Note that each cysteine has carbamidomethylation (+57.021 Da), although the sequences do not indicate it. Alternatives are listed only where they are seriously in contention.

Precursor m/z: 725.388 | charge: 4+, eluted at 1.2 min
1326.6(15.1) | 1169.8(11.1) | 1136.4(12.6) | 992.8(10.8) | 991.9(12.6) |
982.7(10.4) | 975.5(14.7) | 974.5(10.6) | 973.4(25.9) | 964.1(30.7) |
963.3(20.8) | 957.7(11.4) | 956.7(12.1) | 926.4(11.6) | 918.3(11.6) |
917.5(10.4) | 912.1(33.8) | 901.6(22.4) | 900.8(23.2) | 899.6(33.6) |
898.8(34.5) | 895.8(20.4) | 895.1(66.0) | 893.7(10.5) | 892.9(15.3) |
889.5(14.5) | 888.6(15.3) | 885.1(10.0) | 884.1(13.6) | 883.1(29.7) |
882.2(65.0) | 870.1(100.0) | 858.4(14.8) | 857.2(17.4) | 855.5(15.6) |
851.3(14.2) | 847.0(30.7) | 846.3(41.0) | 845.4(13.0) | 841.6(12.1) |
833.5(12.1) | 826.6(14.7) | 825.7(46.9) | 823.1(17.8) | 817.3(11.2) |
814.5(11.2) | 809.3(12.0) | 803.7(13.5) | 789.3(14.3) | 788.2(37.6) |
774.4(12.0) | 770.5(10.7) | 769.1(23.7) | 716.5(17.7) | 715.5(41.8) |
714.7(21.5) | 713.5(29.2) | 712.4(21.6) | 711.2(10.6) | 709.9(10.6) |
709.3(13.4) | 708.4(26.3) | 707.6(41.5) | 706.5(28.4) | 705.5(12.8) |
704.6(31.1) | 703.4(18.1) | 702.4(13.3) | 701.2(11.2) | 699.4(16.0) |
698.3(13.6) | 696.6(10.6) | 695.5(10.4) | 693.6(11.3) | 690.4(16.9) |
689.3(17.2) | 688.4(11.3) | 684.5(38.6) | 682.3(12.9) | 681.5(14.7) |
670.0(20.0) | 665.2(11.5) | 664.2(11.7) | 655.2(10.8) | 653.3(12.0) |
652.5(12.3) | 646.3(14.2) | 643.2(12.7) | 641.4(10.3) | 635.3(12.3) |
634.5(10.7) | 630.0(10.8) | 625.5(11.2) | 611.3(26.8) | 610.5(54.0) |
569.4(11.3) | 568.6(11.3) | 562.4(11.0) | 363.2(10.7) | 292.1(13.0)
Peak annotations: {"y3": 292.1, "y4": 363.2, "y6": 562.4, "y8": 788.2, "y10": 973.4, "y11": 1136.4, "b6": 643.2, "b8": 855.5, "b9": 926.4, "b14^2": 712.4, "b15^2": 769.1, "b16^2": 825.7, "b17^2": 882.2, "b20^3": 704.6, "b24^3": 846.3, "b25^3": 870.1, "b26^3": 898.8, "y8 13C": 789.3, "y10 13C": 974.5}
Call: VVIDESVIAGQSKPLLIYGKPEAQASGE, very strong
Calculated monoisotopic mass: 2897.5386 Da
Stretches of unproven order: V1-S6, V7-I8, G10-P14, G19-K20, P21-E22, A23-Q24, G27-E28

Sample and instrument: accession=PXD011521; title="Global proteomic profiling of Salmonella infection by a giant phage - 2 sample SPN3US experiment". Protease for the digest: trypsin. Acquisition was done on LTQ Orbitrap Velos. Expect fragment mass errors of up to 0.5 m/z.